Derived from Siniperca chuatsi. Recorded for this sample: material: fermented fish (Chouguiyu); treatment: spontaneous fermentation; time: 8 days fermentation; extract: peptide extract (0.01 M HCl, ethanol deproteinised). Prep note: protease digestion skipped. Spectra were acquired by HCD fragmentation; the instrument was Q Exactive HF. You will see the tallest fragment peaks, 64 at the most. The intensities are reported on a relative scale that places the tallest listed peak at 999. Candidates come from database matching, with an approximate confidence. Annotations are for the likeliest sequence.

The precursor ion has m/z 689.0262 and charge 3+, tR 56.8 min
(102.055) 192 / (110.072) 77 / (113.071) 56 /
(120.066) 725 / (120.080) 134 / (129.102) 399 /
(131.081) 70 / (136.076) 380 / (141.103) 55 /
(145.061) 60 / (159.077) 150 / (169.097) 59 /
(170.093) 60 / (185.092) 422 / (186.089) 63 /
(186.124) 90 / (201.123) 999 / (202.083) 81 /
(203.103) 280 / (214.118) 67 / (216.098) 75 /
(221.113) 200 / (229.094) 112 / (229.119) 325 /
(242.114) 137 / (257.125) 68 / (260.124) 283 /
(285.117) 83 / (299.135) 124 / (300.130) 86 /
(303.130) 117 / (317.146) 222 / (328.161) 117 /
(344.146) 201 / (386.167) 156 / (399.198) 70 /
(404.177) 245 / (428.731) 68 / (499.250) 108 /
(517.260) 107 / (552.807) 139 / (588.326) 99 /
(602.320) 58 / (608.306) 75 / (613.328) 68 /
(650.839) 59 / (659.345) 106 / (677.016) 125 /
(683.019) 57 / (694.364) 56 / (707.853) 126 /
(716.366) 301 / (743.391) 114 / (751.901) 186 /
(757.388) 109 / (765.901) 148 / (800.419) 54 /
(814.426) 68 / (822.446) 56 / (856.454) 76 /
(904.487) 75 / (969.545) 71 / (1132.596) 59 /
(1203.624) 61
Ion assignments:
  120.066 y_1 +T
  221.113 y_2 +T
  229.119 b_2 +DI
  344.146 b_3 +D
  613.328 b_5 +IR
  856.454 b_7 +KD
  428.731 b_7++
  969.545 b_8 +L
  1132.596 b_9 +Y
  602.320 b_10++ +A
  659.345 b_11++ +N
  716.366 b_12++ +N
  765.901 b_13++ +V
  822.446 b_14++ +L
  102.055 y_1-H2O
  203.103 y_2-H2O
  260.124 y_3-H2O
  317.146 y_4-H2O
  404.177 y_5-H2O
  517.260 y_6-H2O
  707.853 b_12-NH3++
  757.388 b_13-NH3++
  201.123 a_2
  683.019 p-H2O+++
  131.081 int GT-CO
  145.061 int SG
  159.077 int GT
  186.089 int AN
  186.124 int NV-CO
  202.083 int SGG
  214.118 int NV
  216.098 int GGT
  229.094 int NN
  300.130 int ANN
  303.130 int SGGT
  328.161 int NNV
  399.198 int ANNV
  136.076 imm Y
Matches:
1. DIDIRKDLYANNVLSGGTT (prob. 99%)
Molecular formula: C88H145N25O32 | Precursor mass error: +3.9 ppm | Matched intensity: 68% | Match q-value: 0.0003 | From protein: Skeletal muscle alpha-actin (Q6TKP3) | Precursor neutral mass: 2064.057 Da | Residues the ladder does not order: D1-I2, I4-R5, K6-D7, S15-G17